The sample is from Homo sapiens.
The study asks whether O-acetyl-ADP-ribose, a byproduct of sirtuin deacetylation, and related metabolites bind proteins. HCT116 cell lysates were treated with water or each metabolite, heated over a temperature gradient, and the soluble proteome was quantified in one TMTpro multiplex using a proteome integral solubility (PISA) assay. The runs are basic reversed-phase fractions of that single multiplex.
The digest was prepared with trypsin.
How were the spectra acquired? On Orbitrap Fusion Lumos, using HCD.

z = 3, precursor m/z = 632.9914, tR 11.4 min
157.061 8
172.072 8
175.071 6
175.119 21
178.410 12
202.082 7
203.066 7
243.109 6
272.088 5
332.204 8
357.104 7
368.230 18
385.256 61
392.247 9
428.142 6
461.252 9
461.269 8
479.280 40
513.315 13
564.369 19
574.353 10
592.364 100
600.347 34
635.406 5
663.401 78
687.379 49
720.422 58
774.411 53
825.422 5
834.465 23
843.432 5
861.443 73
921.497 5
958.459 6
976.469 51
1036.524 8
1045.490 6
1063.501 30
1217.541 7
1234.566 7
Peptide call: [TMTpro]-SSLAGNSDSSSSQPLR (99%)
Modifications: a TMTpro tag on the N-terminus
Molecular formula: C70[13C]7H130N22[15N]2O31
Intensity explained: 94%
Backbone bonds with an ion: 14 of 15
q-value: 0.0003
Species: Homo sapiens
Observed mass: 1895.952 Da
Peptide ends: one end was not made by the enzyme
Fragment annotation: 157.061 (int(SS-H2O)), 172.072 (int(GN)), 175.071 (int(SS)), 175.119 (y1), 202.082 (int(NS)), 203.066 (int(SD)), 243.109 (int(AGN)), 368.230 (y3-NH3), 385.256 (y3), 392.247 (b1), 461.269 (b2-H2O), 479.280 (b2), 513.315 (y4), 564.369 (a3), 574.353 (b3-H2O), 592.364 (b3), 600.347 (y5), 635.406 (a4), 663.401 (b4), 687.379 (y6), 720.422 (b5), 774.411 (y7), 834.465 (b6), 843.432 (y8-H2O), 861.443 (y8), 921.497 (b7), 958.459 (y9-H2O), 976.469 (y9), 1036.524 (b8), 1045.490 (y10-H2O), 1063.501 (y10), 1217.541 (y12-NH3), 1234.566 (y12)